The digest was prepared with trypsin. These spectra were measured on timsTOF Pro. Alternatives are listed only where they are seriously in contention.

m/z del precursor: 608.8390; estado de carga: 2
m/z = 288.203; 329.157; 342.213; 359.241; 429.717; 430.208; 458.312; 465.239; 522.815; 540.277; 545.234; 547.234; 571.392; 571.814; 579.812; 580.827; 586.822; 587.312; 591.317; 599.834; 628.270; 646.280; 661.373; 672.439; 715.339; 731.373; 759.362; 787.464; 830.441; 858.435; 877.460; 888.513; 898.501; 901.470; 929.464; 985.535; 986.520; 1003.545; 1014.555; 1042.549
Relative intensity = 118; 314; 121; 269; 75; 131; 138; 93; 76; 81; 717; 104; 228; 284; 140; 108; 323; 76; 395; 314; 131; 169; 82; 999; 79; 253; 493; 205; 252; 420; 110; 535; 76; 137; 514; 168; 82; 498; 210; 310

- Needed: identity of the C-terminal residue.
  Arginine (R)

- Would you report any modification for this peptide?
  No, nothing to report.

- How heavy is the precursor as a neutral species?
  The calculation (m/z − 1.00728) × 2 returns 1215.663 Da.

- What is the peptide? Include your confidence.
  GRDTDTLVAIR (99%)

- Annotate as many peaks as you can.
  y2	288.20
b3	329.16
y3-NH3	342.21
y3	359.24
b8++	429.72
b4	430.21
y4	458.31
b9++	465.24
b5	545.23
y5	571.39
y10-NH3++	571.81
p-H2O++	599.83
b6-H2O	628.27
b6	646.28
y6	672.44
a7	731.37
b7	759.36
y7	787.46
a8	830.44
b8	858.44
y8	888.51
a9	901.47
b9	929.46
y9-H2O	985.54
y9-NH3	986.52
y9	1003.55
a10	1014.56
b10	1042.55

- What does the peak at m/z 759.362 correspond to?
  The peak at m/z 759.362 belongs to b7, i.e. the first 7 residues (GRDTDTL), charge 1+.

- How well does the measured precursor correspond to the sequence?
  Computed m/z 608.8359, giving +5.2 ppm error.

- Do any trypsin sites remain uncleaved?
  Missed after R2; count 1.